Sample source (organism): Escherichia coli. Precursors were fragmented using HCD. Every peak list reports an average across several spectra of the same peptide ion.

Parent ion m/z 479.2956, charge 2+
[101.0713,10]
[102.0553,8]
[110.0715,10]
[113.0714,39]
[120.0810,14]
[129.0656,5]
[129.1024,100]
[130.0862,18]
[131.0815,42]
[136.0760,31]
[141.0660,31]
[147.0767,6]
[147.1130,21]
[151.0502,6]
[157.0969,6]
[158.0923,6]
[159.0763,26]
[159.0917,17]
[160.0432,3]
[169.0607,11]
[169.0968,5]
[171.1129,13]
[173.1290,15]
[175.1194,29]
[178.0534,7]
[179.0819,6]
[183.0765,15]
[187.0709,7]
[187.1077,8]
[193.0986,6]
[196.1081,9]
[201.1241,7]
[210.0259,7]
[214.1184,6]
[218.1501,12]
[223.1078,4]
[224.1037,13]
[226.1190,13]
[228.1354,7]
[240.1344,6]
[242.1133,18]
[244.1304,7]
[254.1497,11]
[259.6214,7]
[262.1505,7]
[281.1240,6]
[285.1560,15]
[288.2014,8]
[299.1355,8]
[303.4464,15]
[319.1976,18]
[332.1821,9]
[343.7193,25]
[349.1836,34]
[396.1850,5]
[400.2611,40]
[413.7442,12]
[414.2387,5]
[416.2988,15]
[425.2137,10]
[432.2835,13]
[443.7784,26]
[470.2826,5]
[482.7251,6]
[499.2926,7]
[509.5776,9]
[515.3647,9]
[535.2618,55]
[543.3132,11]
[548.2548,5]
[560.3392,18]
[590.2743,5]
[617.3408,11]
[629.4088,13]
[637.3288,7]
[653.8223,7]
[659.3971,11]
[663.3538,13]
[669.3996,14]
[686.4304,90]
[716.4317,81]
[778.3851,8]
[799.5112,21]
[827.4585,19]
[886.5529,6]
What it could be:
  ASIGNVKLR (prob. 0.99)
PTMs: none
Theoretical neutral mass: 956.5767 Da
Peak assignments: {"a2": 131.08, "b2-H2O": 141.07, "y1-NH3": 158.09, "b2": 159.08, "y1": 175.12, "b3-H2O": 254.15, "internal IGN": 285.16, "y2": 288.20, "y6(2+)": 343.72, "y7(2+)": 400.26, "y3": 416.30, "b5-H2O": 425.21, "y8(2+)": 443.78, "precursor-H2O(2+)": 470.28, "y4": 515.36, "y5": 629.41, "y6-NH3": 669.40, "y6": 686.43, "y7": 799.51, "y8": 886.55}